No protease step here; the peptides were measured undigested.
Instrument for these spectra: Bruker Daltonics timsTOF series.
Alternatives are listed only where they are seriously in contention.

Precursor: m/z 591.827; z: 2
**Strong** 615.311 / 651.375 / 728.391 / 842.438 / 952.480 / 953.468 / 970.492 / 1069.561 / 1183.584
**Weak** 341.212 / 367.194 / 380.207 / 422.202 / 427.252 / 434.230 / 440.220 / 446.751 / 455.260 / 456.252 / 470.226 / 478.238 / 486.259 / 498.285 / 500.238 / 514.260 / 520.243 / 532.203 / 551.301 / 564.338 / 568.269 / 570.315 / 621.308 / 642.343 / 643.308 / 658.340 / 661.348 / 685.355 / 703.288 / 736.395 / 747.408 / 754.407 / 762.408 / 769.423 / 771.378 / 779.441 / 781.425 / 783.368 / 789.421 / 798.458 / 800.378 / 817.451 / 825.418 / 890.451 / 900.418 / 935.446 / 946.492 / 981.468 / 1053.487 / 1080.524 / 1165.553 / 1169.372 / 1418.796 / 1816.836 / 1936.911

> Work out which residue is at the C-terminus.
Y, that is, tyrosine.

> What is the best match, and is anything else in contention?
IVQNITFGKY
Confidence: 99%
Could also be: none close

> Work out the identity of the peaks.
367.194 -> y3, 514.260 -> y4, 615.311 -> y5, 728.391 -> y6, 842.438 -> y7, 970.492 -> y8, 1069.561 -> y9, 341.212 -> b3, 455.260 -> b4, 825.418 -> y7-NH3, 952.480 -> y8-H2O, 953.468 -> y8-NH3, 651.375 -> b6-H2O, 798.458 -> b7-H2O, 434.230 -> int. TFGK

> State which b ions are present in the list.
b3 and b4.